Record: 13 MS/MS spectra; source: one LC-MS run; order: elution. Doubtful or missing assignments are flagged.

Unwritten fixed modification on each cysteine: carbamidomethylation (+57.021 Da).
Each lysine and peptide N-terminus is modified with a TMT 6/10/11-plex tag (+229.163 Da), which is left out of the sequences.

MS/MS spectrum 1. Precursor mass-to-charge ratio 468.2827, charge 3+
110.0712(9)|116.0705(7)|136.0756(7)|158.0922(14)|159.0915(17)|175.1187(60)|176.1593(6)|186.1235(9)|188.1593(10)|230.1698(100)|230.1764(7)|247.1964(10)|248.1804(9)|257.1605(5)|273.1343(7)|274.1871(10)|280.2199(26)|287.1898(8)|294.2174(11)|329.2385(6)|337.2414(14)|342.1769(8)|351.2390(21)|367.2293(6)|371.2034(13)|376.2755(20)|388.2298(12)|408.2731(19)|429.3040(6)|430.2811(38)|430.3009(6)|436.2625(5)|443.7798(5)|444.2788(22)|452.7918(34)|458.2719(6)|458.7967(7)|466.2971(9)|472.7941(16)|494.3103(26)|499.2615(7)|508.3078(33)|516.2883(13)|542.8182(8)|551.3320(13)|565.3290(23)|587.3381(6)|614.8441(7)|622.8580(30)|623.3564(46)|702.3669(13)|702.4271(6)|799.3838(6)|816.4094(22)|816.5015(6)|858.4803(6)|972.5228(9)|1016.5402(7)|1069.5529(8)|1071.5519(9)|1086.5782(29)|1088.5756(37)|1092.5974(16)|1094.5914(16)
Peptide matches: {"KNWQNVR": "99%"}
Modifications: only the fixed ones
Formula: C57[13C]8H105N17[15N]2O15
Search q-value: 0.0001
Organism: Sus scrofa
Order not fixed by the main ion series: none
Fragment ions: tag ion = 230.1698, y1 = 175.1187, b4 2+ = 508.3078, b5 2+ = 565.3290, b3 2+ = 444.2788, y6 = 816.4094, b2 2+ = 351.2390, Imm-W = 159.0915, y1-NH3 = 158.0922, y4 = 516.2883, y5 = 702.3669, y3-NH3 = 371.2034, y3 = 388.2298, b1 2+ = 294.2174, y2 = 274.1871, int. QNV = 342.1769, y4-NH3 = 499.2615, y6-NH3 = 799.3838, y2-NH3 = 257.1605

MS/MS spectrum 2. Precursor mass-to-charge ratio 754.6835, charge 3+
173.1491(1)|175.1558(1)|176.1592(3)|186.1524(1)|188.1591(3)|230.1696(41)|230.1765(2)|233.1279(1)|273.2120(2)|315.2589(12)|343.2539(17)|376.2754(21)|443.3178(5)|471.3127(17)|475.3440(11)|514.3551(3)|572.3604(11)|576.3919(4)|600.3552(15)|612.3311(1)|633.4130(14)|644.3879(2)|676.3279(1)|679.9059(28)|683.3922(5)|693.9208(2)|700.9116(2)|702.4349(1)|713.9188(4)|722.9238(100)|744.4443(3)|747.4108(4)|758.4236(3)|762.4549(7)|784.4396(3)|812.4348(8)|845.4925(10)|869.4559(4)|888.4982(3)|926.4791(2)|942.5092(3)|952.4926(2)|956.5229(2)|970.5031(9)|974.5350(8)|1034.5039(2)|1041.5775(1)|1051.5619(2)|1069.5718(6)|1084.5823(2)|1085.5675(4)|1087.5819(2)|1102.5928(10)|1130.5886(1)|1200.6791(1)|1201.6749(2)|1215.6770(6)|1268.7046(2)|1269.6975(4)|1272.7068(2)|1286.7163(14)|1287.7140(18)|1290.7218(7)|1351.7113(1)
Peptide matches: {"M(ox)GGGGAM(ox)NMGDPYGSGGQK": "40%", "M(ox)GGGGAMNM(ox)GDPYGSGGQK": "20%", "another sequence or form": "40%"}
Fragment ions (top candidate): tag ion = 230.1696, y1 = 376.2754, b6 = 676.3279, b6-CH4SO = 612.3311

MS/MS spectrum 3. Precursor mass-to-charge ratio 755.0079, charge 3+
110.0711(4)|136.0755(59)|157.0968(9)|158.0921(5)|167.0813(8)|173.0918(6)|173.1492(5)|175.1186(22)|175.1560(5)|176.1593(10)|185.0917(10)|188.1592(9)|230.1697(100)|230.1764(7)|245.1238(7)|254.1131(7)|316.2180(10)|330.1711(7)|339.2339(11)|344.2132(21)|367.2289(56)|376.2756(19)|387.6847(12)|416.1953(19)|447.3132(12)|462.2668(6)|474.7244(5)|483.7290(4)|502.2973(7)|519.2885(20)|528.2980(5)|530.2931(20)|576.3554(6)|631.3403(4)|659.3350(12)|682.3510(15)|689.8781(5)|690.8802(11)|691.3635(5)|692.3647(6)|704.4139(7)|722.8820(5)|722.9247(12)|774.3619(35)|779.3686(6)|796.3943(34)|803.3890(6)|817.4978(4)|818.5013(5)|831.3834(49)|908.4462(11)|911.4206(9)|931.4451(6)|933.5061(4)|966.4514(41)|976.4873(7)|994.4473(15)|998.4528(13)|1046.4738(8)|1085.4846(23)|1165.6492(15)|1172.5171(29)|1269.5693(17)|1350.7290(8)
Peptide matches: {"HYEDGYPSSSDNYGSLSR": "99%"}
Modifications: only the fixed ones
Formula: C94[13C]4H140N25[15N]O36
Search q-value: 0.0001
Order not fixed by the main ion series: S15-S17
Fragment ions: tag ion = 230.1697, Imm-Y = 136.0755, b1 = 367.2289, b5 = 831.3834, a6 = 966.4514, b4 = 774.3619, y7 = 796.3943, y11 = 1172.5171, y10 = 1085.4846, y1 = 175.1186, b2 = 530.2931, y5 = 519.2885, b5 2+ = 416.1953, y12 = 1269.5693, b6 = 994.4473, y6 = 682.3510, y9 = 998.4528, b4 2+ = 387.6847, b3 = 659.3350, a1 = 339.2339, int. PS = 185.0917, y8 = 911.4206, int. PS-CO = 157.0968, int. PS-H2O = 167.0813, b3 2+ = 330.1711, y2-NH3 = 245.1238, a2 = 502.2973, a5 = 803.3890, y4 = 462.2668, y7-NH3 = 779.3686, y1-NH3 = 158.0921, Imm-H = 110.0711, a3 = 631.3403

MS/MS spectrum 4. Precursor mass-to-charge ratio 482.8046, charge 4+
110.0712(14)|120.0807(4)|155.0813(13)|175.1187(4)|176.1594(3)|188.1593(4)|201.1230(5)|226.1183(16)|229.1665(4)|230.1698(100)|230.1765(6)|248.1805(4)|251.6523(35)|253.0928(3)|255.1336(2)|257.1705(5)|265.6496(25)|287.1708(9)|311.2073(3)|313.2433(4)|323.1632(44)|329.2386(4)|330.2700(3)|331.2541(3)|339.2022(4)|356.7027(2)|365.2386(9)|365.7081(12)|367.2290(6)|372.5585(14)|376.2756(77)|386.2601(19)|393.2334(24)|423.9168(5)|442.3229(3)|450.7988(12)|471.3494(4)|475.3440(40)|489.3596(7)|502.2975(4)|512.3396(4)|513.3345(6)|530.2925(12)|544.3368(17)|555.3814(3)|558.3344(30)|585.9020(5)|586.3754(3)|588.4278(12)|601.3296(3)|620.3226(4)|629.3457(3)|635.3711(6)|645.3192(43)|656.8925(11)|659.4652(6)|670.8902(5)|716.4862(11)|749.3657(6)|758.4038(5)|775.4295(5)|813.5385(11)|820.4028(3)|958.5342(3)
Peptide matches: {"YHDIKPGALVK": "99%"}
Modifications: only the fixed ones
Formula: C82[13C]12H153N18[15N]3O21
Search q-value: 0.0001
Order not fixed by the main ion series: none
Fragment ions: tag ion = 230.1698, y1 = 376.2756, b3 2+ = 323.1632, b3 = 645.3192, y2 = 475.3440, b5 2+ = 558.3344, b2 2+ = 265.6496, b1 = 393.2334, int. PGA = 226.1183, Imm-H = 110.0712, b5 3+ = 372.5585, int. PG = 155.0813, b2 = 530.2925, y3 = 588.4278, y5 = 716.4862, y6 = 813.5385, a1 = 365.2386, y4 = 659.4652, b7 2+ = 635.3711, y7 2+ = 585.9020, b4 = 758.4038, b8 2+ = 670.8902, b7 3+ = 423.9168, int. KPG = 512.3396, a2 = 502.2975, int. PGAL = 339.2022, int. IK = 471.3494, int. DIK = 586.3754, int. HD = 253.0928

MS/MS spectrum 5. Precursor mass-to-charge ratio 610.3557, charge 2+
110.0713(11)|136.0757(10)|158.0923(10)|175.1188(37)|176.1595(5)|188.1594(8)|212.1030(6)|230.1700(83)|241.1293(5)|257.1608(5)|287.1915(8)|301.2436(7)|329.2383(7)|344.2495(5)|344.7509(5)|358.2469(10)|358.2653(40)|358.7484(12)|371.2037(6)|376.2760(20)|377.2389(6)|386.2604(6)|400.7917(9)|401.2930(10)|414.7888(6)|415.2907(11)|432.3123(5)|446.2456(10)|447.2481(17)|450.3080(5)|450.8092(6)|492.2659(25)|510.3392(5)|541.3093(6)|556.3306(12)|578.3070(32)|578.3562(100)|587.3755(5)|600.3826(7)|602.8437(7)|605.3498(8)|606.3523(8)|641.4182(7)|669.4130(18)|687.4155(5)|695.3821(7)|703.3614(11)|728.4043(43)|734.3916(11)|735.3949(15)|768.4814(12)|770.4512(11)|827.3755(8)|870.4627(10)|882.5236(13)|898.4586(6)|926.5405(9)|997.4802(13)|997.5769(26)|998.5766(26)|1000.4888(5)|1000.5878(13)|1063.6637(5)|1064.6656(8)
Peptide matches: {"GVM(ox)SLVNVR": "99%"}
Modifications: oxidation on M3
Formula: C49[13C]4H95N14[15N]O15S
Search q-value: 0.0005
Order not fixed by the main ion series: L5-V8
Fragment ions: p-CH4SO 2+ = 578.3562, tag ion = 230.1700, a2 = 358.2653, y1 = 175.1188, b5-CH4SO = 669.4130, b7-CH4SO = 882.5236, b4-CH4SO = 556.3306, b6-CH4SO = 768.4814, y7-CH4SO = 770.4512, y1-NH3 = 158.0923, b1 = 287.1915, y5 = 600.3826, b2 = 386.2604, y3-NH3 = 371.2037, y6 = 687.4155, y2-NH3 = 257.1608

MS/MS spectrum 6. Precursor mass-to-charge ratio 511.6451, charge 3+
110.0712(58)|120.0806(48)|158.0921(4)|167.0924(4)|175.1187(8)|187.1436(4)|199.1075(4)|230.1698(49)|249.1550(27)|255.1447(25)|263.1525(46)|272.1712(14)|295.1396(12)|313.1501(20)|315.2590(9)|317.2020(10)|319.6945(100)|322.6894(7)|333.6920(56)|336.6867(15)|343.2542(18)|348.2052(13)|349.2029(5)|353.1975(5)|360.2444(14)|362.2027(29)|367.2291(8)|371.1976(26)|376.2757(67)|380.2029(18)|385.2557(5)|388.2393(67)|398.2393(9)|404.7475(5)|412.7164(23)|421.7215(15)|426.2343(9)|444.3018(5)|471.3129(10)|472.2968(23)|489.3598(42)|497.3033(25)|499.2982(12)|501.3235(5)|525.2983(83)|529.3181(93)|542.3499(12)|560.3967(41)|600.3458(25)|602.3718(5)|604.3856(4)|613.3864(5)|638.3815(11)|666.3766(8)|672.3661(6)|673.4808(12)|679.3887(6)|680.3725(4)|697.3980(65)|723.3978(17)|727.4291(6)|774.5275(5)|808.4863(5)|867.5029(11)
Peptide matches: {"SAHFSTLAIK": "99%"}
Modifications: only the fixed ones
Formula: C65[13C]8H119N15[15N]2O18
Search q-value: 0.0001
Order not fixed by the main ion series: none
Fragment ions: b3 = 525.2983, y1 = 376.2757, b2 = 388.2393, Imm-H = 110.0712, tag ion = 230.1698, Imm-F = 120.0806, b3 2+ = 263.1525, y2 = 489.3598, y3 = 560.3967, b5-H2O 2+ = 371.1976, a3 = 497.3033, b5 2+ = 380.2029, b4 2+ = 336.6867, b6-H2O 2+ = 421.7215, a2 = 360.2444, y4 = 673.4808, b1 = 317.2020, b4 = 672.3661, y5 = 774.5275
Probable second peptide in the scan: LEGHGLPTNLPR, 3+, precursor 511.63. Ions: y1 = 175.1187, y2 = 272.1712, y3 = 385.2557, b2 = 472.2968, y4 = 499.2982, b3 = 529.3181, y5 = 600.3458, b4 = 666.3766, y6 = 697.3980, b5 = 723.3978, y8 = 867.5029

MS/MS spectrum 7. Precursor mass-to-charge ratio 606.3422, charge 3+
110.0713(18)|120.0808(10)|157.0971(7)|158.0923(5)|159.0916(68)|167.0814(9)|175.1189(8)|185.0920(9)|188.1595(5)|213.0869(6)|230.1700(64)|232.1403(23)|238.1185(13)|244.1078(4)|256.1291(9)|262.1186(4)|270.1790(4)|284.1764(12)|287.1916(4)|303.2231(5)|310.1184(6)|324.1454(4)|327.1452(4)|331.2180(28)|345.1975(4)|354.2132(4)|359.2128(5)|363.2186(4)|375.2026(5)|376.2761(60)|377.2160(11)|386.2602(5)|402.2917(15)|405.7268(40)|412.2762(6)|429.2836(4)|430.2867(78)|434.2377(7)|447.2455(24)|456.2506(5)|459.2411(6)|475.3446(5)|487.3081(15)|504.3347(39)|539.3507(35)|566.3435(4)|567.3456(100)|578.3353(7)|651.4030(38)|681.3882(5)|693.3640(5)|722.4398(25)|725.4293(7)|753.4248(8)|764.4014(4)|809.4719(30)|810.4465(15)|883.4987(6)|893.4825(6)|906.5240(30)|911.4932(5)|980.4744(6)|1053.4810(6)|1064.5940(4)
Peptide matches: {"TVHWGTPSAFQK": "99%"}
Modifications: only the fixed ones
Formula: C79[13C]8H131N19[15N]2O21
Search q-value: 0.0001
Order not fixed by the main ion series: none
Fragment ions: b3 = 567.3456, b2 = 430.2867, Imm-W = 159.0916, tag ion = 230.1700, y1 = 376.2761, b5 2+ = 405.7268, y2 = 504.3347, y3 = 651.4030, a3 = 539.3507, y5 = 809.4719, y6 = 906.5240, b1 = 331.2180, y4 = 722.4398, b6-H2O 2+ = 447.2455, Imm-H = 110.0713, y2-NH3 = 487.3081, a2 = 402.2917, b5 = 810.4465, int. GTP-H2O = 238.1185, b3 2+ = 284.1764, b4 2+ = 377.2160, Imm-F = 120.0808, int. PS-H2O = 167.0814, int. GTP = 256.1291, int. PS = 185.0920, b4 = 753.4248, a4 = 725.4293, int. PS-CO = 157.0971, a6 = 883.4987, b6-H2O = 893.4825, b2-H2O = 412.2762, a1 = 303.2231, b6 2+ = 456.2506, b6 = 911.4932, y8 = 1064.5940, int. WG = 244.1078, int. HW = 324.1454

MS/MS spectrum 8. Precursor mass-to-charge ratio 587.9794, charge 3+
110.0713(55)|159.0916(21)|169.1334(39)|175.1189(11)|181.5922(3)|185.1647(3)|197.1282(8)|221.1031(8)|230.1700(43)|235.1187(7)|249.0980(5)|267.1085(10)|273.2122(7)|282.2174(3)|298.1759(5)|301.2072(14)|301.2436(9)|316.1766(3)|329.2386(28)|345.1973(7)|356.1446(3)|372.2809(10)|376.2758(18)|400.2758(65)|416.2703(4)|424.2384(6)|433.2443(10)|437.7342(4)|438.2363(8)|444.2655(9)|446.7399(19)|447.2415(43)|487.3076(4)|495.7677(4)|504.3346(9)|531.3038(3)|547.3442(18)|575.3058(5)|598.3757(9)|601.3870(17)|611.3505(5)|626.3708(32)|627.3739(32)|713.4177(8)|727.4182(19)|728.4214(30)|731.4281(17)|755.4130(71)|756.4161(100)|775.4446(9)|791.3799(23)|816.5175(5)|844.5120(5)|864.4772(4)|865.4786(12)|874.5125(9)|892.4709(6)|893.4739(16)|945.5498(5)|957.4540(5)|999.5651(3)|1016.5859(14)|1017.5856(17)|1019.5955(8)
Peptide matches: {"DVMTDPSWPQK": "90%"}
Modifications: only the fixed ones
Formula: C73[13C]8H126N16[15N]2O23S
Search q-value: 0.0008
Order not fixed by the main ion series: T4-D5, P6-W8
Fragment ions: tag ion = 230.1700, b5 = 791.3799, Imm-W = 159.0916, y1 = 376.2758, y3 = 601.3870, b2 = 444.2655, y2 = 504.3346, b1 = 345.1973, b3 = 575.3058, b7-H2O = 957.4540, y2-NH3 = 487.3076, a2 = 416.2703

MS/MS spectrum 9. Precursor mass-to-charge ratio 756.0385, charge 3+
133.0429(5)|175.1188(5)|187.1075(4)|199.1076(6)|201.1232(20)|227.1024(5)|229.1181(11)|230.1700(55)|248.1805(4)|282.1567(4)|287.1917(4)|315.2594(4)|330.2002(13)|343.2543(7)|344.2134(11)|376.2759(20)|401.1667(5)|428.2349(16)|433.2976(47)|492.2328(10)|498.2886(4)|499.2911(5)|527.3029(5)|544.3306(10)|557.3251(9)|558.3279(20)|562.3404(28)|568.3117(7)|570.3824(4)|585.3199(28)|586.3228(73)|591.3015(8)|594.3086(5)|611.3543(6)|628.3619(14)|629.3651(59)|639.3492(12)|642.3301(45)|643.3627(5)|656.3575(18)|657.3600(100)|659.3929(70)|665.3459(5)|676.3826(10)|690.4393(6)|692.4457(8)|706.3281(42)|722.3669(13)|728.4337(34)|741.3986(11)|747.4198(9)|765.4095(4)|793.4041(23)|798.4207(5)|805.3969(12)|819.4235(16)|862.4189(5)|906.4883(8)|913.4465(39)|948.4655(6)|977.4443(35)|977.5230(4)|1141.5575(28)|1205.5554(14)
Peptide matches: {"M(ox)DVDVGDIDIECPEGK": "99%"}
Modifications: oxidation on M1
Formula: C89[13C]8H158N20[15N]2O35S2
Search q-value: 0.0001
Order not fixed by the main ion series: M1-D2, I8-D9
Fragment ions: y4 = 659.3929, tag ion = 230.1700, y2 = 433.2976, b4-CH4SO = 642.3301, b4 = 706.3281, b7-CH4SO = 913.4465, b7 = 977.4443, b9-CH4SO = 1141.5575, y3 = 562.3404, y1 = 376.2759, b2-CH4SO = 428.2349, y5 = 819.4235, b9 = 1205.5554, y4 2+ = 330.2002, b5 = 805.3969, b5-CH4SO = 741.3986, y3-H2O = 544.3306, b2 = 492.2328, b3 = 591.3015, y6 = 948.4655, b3-CH4SO = 527.3029, b6-CH4SO = 798.4207, int. GDID = 401.1667, Imm-C(cam) = 133.0429, b6 = 862.4189

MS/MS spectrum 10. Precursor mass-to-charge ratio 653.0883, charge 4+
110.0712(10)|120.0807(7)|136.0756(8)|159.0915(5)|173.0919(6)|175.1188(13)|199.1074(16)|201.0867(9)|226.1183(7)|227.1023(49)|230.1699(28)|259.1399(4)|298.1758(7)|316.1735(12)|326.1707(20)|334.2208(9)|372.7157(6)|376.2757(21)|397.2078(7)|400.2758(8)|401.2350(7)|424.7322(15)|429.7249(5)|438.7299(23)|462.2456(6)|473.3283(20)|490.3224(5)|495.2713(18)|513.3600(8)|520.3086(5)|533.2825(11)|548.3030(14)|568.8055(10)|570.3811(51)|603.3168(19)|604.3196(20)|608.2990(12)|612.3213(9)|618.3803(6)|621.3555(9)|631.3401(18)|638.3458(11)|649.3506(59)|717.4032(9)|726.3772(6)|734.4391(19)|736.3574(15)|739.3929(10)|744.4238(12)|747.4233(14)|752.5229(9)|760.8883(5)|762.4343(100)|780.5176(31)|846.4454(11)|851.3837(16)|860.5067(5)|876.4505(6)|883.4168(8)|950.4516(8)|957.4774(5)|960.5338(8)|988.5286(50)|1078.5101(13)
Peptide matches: {"HGVDTHLFSVESPQELAAWTR": "99%"}
Modifications: only the fixed ones
Formula: C114[13C]4H178N31[15N]O35
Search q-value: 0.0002
Order not fixed by the main ion series: H1-D4, V10-E11, S12-Q14, W19-T20
Fragment ions: tag ion = 230.1699, b6 2+ = 438.7299, y5 = 604.3196, b9-H2O 2+ = 603.3168, b7 2+ = 495.2713, y1 = 175.1188, y7 = 846.4454, y4 = 533.2825, b4 = 638.3458, b8 2+ = 568.8055, Imm-H = 110.0712, b5 = 739.3929, y6 = 717.4032, b9 2+ = 612.3213, Imm-F = 120.0807, b6 = 876.4505, y3 = 462.2456, b11 2+ = 726.3772, y8-NH3 = 957.4774, b12-H2O 2+ = 760.8883, b6-H2O 2+ = 429.7249, Imm-W = 159.0915, y2-NH3 = 259.1399
Probable second peptide in the scan: AVLGPLVGAVDQGTSSTR, 3+, precursor 653.04. Ions: b2 = 400.2758, b3 = 513.3600, b4 = 570.3811, y6 = 608.2990, y7 = 736.3574, b6 = 780.5176, y8 = 851.3837, y9 = 950.4516, y11 = 1078.5101

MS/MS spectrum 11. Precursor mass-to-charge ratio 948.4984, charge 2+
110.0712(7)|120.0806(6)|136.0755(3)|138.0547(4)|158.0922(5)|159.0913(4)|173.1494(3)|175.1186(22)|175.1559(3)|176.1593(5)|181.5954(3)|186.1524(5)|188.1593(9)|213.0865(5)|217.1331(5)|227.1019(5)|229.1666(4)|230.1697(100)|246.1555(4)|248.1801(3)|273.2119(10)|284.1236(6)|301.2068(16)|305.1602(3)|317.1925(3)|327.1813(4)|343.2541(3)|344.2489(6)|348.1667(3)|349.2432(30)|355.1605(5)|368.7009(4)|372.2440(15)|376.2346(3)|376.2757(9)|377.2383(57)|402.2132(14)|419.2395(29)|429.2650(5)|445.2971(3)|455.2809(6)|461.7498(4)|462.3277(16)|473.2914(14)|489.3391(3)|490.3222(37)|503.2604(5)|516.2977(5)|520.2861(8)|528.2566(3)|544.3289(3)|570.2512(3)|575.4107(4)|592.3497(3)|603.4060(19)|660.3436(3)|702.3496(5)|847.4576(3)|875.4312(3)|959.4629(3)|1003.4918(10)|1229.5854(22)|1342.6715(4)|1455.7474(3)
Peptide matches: {"FILPEGASQGM(ox)TPFR": "90%"}
Modifications: oxidation on M11
Formula: C83[13C]4H135N20[15N]O24S
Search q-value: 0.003
Order not fixed by the main ion series: P4-M11, P13-F14
Fragment ions: tag ion = 230.1697, b1 = 377.2383, b2 = 490.3222, a1 = 349.2432, y3 = 419.2395, y1 = 175.1186, y12-CH4SO = 1229.5854, b3 = 603.4060, a2 = 462.3277, y3-NH3 = 402.2132, y10-CH4SO = 1003.4918, y4 = 520.2861, int. PEG = 284.1236, Imm-F = 120.0806, y1-NH3 = 158.0922, int. PEGA = 355.1605, y4-NH3 = 503.2604, int. PE = 227.1019, y13-CH4SO = 1342.6715, a3 = 575.4107, y8-CH4SO = 875.4312, y2-NH3 = 305.1602, y6-CH4SO = 660.3436, y14-CH4SO = 1455.7474, int. PEGASQ = 570.2512

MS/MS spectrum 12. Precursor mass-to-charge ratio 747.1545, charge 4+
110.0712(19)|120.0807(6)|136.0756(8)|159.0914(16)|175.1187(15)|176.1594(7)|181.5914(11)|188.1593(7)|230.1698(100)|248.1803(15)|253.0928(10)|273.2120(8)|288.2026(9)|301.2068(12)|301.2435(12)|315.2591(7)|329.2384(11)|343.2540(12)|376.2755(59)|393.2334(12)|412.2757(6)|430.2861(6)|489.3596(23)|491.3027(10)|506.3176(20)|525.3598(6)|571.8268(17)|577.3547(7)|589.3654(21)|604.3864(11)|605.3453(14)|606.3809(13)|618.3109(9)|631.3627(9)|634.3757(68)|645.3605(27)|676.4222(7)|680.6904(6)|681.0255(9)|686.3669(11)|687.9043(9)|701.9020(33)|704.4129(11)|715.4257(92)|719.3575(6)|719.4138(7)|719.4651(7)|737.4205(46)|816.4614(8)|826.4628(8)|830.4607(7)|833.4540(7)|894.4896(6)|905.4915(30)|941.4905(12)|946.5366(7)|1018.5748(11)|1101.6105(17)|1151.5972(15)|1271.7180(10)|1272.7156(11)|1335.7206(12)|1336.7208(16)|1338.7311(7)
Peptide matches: {"APEKEEFLAWQHDLEVNDK": "99%"}
Modifications: only the fixed ones
Formula: C127[13C]12H212N29[15N]3O40
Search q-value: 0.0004
Order not fixed by the main ion series: P2-E6, H12-D13
Fragment ions: tag ion = 230.1698, y1 = 376.2755, b9 2+ = 737.4205, b8 2+ = 701.9020, b7 2+ = 645.3605, Imm-H = 110.0712, b6 2+ = 571.8268, Imm-W = 159.0914, y3 = 605.3453, b1 = 301.2068, y4 = 704.4129, y2 = 491.3027, b13 3+ M+1 = 681.0255, a1 = 273.2120, y6 = 946.5366, b10 2+ = 830.4607, y5 = 833.4540, b11 2+ = 894.4896, Imm-F = 120.0807, b13 3+ = 680.6904

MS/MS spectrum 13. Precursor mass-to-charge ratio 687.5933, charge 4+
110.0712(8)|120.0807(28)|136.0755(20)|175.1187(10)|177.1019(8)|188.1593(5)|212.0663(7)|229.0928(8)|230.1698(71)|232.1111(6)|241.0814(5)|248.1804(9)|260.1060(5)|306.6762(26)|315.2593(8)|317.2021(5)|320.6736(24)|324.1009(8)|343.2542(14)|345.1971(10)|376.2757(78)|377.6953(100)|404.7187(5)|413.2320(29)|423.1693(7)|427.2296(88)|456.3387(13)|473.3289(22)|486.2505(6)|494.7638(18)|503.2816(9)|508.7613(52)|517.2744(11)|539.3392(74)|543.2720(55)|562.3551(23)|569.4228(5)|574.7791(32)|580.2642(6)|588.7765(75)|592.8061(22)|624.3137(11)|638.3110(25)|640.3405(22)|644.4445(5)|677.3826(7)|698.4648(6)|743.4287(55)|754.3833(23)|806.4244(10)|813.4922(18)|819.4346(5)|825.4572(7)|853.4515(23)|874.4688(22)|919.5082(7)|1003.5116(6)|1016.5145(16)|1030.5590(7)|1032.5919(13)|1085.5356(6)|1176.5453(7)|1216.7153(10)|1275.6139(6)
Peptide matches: {"SWHNVYCVINNQEMGFYK": "99%"}
Modifications: only the fixed ones
Formula: C119[13C]8H185N29[15N]2O33S2
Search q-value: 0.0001
Order not fixed by the main ion series: I9-Q12, G15-F16
Fragment ions: b4 2+ = 377.6953, b5 2+ = 427.2296, y1 = 376.2757, b7 2+ = 588.7765, y2 = 539.3392, tag ion = 230.1698, y4 = 743.4287, b6 2+ = 508.7613, Imm-F = 120.0807, b8 2+ = 638.3110, b3 2+ = 320.6736, b4 = 754.3833, b5 = 853.4515, y5 = 874.4688, b3 = 640.3405, Imm-Y = 136.0755, b6 = 1016.5145, b2 = 503.2816, Imm-H = 110.0712, int. NN = 229.0928, int. YC = 324.1009, b7 = 1176.5453, a5 = 825.4572, int. VYC = 423.1693, int. CV-CO = 232.1111, y6 = 1003.5116, b8 = 1275.6139, b7-NH3 2+ = 580.2642, b1 = 317.2021, int. CV = 260.1060

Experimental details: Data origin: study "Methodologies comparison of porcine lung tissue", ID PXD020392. The sample was taken from Sus scrofa domesticus. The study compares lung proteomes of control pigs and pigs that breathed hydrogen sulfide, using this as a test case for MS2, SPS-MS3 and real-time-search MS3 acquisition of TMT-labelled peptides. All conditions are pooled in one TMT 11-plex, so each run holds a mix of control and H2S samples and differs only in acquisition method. The sample: material: lung tissue; tmt mix: control and hydrogen sulfide inhalation lung samples; fraction: fraction 4. For digestion, trypsin was used. Precursors were fragmented using HCD; instrument: Orbitrap Fusion Lumos.